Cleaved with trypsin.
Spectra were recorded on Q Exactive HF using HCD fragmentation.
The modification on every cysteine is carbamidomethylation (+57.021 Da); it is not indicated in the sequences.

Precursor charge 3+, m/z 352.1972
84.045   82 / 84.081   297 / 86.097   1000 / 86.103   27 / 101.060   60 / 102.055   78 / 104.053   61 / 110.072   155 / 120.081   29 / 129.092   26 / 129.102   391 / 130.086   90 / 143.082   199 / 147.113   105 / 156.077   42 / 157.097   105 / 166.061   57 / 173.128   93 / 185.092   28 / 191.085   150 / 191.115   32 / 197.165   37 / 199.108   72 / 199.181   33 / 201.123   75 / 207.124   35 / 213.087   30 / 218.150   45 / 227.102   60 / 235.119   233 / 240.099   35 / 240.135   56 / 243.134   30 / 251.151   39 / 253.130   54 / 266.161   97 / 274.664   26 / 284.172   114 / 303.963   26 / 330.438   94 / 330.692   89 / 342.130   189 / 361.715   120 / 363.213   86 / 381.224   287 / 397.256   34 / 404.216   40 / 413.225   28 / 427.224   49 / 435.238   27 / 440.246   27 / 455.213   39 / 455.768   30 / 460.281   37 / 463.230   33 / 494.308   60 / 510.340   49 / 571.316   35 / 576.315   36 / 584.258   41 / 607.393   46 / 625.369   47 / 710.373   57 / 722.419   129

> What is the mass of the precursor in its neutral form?
It comes to 1053.570 Da, via (m/z − 1.00728) × 3.

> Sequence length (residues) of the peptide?
Its length is 9 residues.

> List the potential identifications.
TVRGM[Oxidation]LPHK
Assignment confidence: good

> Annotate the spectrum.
[(84.08, "imm. K-NH3"), (86.10, "imm. L/I"), (104.05, "imm. M"), (110.07, "imm. H"), (129.10, "y1-H2O"), (130.09, "y1-NH3"), (147.11, "y1"), (173.13, "a2"), (191.12, "y3^2"), (201.12, "b2"), (266.16, "y2-H2O"), (284.17, "y2"), (363.21, "y3-H2O"), (381.22, "y3"), (494.31, "y4")]
Likely also present: ISMPDLHLK (3+, m/z 351.86): y3 397.26, y4 510.34, y5 625.37, y6 722.42